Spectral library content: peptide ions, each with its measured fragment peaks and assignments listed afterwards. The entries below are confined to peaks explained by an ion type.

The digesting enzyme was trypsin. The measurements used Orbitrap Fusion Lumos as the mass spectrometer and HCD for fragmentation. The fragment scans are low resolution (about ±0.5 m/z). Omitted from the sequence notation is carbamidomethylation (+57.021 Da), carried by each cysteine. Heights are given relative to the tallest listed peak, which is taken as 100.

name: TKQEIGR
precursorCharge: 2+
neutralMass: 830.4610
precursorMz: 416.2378
175.19; 3.65 y1
212.21; 5.75 b2-18
215.17; 2.94 y2-17
230.21; 12.49 b2
232.16; 3.92 y2
328.21; 2.56 y3-17
345.25; 13.05 y3
358.14; 7.65 b3
359.28; 1.25 b3 M+1
365.91; 14.89 y6(2+)
407.48; 6.61 prec-18(2+)
456.32; 3.03 y4-18
474.32; 27.00 y4
475.29; 7.34 y4 M+1
584.39; 12.43 y5-18
585.36; 23.13 y5-17
586.34; 6.24 y5-17 M+1
602.41; 100.00 y5
603.36; 36.40 y5 M+1
730.49; 2.38 y6
731.45; 1.11 y6 M+1
Assignment confidence: very high

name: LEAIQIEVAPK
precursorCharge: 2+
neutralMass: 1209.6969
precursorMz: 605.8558
215.16; 79.83 a2
243.15; 86.26 b2
314.24; 69.42 b3
399.29; 18.39 a4
414.36; 20.08 y4
526.32; 12.76 y5-17
543.33; 23.84 y5
555.37; 16.86 b5
656.47; 48.56 y6
657.53; 15.57 y6 M+1
767.45; 26.62 y7-17
784.51; 100.00 y7
785.50; 34.27 y7 M+1
897.56; 37.29 y8
898.59; 20.80 y8 M+1
968.67; 93.18 y9
969.65; 41.45 y9 M+1
1097.69; 19.39 y10
1098.57; 17.15 y10 M+1
Assignment confidence: very high

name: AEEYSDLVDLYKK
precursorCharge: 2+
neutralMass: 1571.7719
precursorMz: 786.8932
173.04; 41.22 a2
201.08; 55.11 b2
330.06; 30.99 b3
440.00; 40.80 y7(2+)
551.28; 28.38 y4
622.46; 32.95 y10(2+)
666.47; 47.67 y5
742.55; 49.18 y12-18(2+)
765.27; 46.90 y6
766.28; 30.20 y6 M+1
878.50; 40.37 y7
993.70; 36.14 y8
1080.62; 100.00 y9
1081.59; 38.95 y9 M+1
Assignment confidence: very high